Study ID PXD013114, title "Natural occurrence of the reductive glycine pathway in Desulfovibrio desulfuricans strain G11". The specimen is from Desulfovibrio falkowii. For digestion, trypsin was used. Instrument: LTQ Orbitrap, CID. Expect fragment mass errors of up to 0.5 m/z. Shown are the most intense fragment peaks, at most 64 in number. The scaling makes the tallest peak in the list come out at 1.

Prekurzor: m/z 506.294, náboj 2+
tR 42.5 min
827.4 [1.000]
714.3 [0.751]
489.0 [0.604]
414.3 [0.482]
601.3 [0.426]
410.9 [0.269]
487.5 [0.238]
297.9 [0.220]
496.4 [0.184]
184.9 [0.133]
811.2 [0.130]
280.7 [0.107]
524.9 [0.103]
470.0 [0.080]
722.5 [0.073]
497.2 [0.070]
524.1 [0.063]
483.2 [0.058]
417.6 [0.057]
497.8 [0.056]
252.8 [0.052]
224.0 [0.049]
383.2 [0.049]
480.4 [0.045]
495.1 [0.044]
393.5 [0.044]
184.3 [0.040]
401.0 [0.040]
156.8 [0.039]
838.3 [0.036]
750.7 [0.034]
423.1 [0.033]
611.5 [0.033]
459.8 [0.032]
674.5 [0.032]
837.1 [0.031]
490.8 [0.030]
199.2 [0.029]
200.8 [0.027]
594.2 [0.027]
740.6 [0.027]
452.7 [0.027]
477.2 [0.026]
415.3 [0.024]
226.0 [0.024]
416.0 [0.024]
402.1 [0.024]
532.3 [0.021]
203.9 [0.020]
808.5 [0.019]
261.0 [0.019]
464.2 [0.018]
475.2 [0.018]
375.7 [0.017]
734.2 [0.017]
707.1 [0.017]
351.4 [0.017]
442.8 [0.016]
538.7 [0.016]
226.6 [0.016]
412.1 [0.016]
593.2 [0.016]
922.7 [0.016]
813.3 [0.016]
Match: AIIINPEGGK, confident
Formula: C45H78N12O14; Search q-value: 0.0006; From protein: Aldehyde ferredoxin oxidoreductase C-terminal domain-containing protein (Defa_04250, A0ABQ0E5E6); Species: Desulfovibrio falkowii
Assignments: 601.3 [y6], 714.3 [y7 +I], 827.4 [y8 +I], 414.3 [y8^2+], 184.9 [b2 +AI], 297.9 [b3 +I], 410.9 [b4 +I], 524.9 [b5 +N], 470.0 [y5-NH3], 383.2 [a4], 594.2 [a6], 412.1 [b4 M+1]